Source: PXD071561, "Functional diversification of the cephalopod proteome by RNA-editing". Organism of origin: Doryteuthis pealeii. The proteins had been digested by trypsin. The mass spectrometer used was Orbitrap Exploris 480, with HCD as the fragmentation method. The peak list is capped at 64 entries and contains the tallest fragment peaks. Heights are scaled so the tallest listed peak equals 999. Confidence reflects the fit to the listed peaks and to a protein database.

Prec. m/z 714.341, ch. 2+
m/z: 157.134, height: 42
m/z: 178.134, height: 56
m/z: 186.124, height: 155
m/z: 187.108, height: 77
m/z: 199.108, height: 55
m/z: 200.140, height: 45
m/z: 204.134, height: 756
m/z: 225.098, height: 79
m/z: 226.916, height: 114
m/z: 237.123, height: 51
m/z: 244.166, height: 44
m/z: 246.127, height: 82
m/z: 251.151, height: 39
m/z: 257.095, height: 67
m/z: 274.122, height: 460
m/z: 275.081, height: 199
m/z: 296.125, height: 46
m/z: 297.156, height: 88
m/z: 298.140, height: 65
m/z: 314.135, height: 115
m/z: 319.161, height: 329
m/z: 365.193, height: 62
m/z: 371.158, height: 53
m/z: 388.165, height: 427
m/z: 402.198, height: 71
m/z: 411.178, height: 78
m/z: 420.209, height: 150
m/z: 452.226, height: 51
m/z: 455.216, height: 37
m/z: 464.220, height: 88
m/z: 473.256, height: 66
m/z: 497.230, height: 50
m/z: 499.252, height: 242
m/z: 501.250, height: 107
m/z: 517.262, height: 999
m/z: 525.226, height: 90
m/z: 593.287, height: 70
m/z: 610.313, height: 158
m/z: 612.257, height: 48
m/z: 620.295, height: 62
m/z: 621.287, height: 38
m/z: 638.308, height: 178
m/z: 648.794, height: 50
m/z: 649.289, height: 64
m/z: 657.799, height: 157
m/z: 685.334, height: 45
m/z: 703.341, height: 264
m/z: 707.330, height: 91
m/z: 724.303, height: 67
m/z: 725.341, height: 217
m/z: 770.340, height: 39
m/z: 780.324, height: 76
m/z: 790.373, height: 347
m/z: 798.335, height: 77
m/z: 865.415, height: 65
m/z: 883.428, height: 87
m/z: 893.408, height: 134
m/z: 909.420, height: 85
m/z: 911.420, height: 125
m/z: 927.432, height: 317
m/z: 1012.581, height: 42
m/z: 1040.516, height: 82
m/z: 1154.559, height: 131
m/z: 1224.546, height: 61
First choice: IC[Carbamidomethyl]NLHSWPTDGK
Confidence: 99%
Could also be: n/a
Modified residues: carbamidomethylation on C2 | Chemical formula: C62H94N18O19S | Theoretical neutral mass: 1426.6663 Da | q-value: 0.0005
Peaks accounted for:
517.262	y5
204.134	y2
274.122	b2
388.165	b3
790.373	y7
319.161	y3
927.432	y8
703.341	y6
499.252	y5-H2O
725.341	b6
275.081	int. C[Carbamidomethyl]N
638.308	b5
610.313	a5
657.799	y11^2
186.124	y2-H2O
420.209	y4
893.408	b7-H2O
1154.559	y10
911.420	b7
314.135	int. PTD
501.250	b4
707.330	b6-H2O
525.226	int. C[Carbamidomethyl]NLH
464.220	y8^2
883.428	a7
909.420	y8-H2O
246.127	a2
1040.516	y9
225.098	int. HS
411.178	int. HSW
187.108	y2-NH3
402.198	y4-H2O
473.256	a4
649.289	y11-NH3^2
620.295	b5-H2O
365.193	int. NLH
1224.546	b10
199.108	int. PT
371.158	int. PTDG
452.226	int. NLHS
648.794	y11-H2O^2
296.125	int. PTD-H2O
685.334	y6-H2O
251.151	int. LH
621.287	b5-NH3
455.216	y8-H2O^2